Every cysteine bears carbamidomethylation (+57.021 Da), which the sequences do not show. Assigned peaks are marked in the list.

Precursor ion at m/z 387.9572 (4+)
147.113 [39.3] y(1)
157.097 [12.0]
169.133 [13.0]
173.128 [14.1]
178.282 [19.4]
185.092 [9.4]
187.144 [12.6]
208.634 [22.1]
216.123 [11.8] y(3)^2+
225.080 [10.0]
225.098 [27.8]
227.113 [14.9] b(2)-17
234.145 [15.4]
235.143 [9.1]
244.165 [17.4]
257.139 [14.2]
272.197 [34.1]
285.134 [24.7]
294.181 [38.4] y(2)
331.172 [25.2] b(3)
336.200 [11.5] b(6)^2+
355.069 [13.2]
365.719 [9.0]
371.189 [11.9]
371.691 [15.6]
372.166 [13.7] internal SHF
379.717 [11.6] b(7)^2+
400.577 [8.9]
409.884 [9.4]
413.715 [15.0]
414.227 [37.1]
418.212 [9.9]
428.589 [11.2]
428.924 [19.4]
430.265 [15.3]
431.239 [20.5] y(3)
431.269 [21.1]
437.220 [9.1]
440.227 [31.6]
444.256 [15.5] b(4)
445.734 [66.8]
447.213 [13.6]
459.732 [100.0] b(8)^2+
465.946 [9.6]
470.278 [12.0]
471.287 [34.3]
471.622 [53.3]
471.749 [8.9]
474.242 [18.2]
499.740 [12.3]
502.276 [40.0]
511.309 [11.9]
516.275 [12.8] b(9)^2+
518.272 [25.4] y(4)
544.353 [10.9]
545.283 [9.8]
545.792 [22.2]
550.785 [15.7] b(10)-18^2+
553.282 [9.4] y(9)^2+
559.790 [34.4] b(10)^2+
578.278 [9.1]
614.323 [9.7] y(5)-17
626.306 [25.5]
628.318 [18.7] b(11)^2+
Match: SRSLARSCLSHFK
P(correct): 99%
PTMs: only the fixed ones; Elemental formula: C65H109N23O19S; Monoisotopic mass: 1547.7991 Da; Mass error: +0.4 ppm; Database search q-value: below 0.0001; Order not shown by the fragments: S1-S3, A5-R6

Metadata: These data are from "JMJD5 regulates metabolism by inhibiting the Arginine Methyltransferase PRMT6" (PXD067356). The study's record names Homo sapiens and Mus musculus. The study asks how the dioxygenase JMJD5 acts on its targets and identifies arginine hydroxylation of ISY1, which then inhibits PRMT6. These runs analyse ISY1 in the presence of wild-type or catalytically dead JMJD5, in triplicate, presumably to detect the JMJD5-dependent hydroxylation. Sample details: genotype: JMJD5 catalytically dead mutant. Digested with trypsin. Note that the data were acquired on Orbitrap Fusion Lumos with HCD fragmentation.